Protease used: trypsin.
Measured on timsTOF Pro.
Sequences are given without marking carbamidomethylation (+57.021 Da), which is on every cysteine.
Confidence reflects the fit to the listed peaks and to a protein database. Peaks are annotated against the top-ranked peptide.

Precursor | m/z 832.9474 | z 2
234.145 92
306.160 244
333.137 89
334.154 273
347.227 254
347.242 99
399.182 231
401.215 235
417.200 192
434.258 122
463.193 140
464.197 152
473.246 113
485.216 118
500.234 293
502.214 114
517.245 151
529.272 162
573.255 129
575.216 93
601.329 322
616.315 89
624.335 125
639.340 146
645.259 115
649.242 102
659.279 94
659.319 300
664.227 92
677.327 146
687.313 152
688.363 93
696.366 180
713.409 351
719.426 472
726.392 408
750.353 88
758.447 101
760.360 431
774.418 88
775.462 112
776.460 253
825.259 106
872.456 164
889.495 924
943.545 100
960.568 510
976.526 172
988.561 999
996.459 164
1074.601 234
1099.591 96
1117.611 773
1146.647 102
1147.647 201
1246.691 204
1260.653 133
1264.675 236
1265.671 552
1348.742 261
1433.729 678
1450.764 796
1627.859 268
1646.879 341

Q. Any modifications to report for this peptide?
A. Nope.

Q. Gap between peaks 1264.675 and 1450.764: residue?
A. The step is 186.089; tryptophan (W) has residue mass 186.079 and matches it.

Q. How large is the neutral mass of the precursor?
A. M = (m/z − 1.00728) × 2 = 1663.880 Da.

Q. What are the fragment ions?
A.
347.227 → y3
401.215 → b3
463.193 → int(WFE)
624.335 → y11-NH3²⁺
659.319 → b5-H2O
677.327 → b5
775.462 → y7
889.495 → y8
988.561 → y9
1099.591 → y10-H2O
1117.611 → y10
1264.675 → y11
1433.729 → y12-NH3
1450.764 → y12

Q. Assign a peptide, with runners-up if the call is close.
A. TLWFEVNTEVVSLK
Probability correct: 99%
Apparently also in the isolation window: DSITTWQITAISLSK, charge 2, m/z 832.45; its peaks: y2 234.145, b4 417.200, y4 434.258, y7 719.426, y9 960.568, y10 1146.647, y12 1348.742